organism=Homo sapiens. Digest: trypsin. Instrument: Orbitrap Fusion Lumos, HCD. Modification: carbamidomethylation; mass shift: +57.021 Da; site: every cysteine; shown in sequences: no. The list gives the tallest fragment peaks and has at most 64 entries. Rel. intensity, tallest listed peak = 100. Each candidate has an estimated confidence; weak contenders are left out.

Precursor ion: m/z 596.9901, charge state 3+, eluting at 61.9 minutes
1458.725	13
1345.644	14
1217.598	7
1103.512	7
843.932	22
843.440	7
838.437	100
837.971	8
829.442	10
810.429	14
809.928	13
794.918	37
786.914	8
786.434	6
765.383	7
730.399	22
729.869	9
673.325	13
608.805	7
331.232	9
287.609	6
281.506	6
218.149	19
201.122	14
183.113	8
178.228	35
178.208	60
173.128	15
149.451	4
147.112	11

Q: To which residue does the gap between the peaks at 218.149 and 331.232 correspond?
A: Spacing 113.083 -> leucine or isoleucine (L/I), residue mass 113.084.

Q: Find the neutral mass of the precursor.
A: Take the m/z, subtract 1.00728, multiply what remains by 3, and you get 1787.948 Da.

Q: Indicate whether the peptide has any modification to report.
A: Yes. The peptide carries the following: a diglycine remnant of ubiquitin on K4.

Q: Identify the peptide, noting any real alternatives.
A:
#1 LSEK(+114.04)DRMELLEIAK (0.99)

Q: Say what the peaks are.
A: 147.112 y1 +K; 218.149 y2 +A; 331.232 y3 +I; 730.399 y11(2+); 794.918 y12(2+) +E; 838.437 y13(2+) +S; 201.122 b2 +LS; 843.440 b6; 1103.512 b8 +ME; 608.805 b9(2+) +L; 1458.725 b11 +LE; 729.869 b11(2+); 829.442 y13-H2O(2+); 183.113 b2-H2O; 173.128 a2

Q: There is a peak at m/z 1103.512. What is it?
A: For m/z 1103.512, the assignment is b8: the first 8 residues (LSEKDRME), charge 1+.

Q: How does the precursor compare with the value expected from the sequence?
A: The m/z should be 596.9890 in theory, so the error is +1.9 ppm.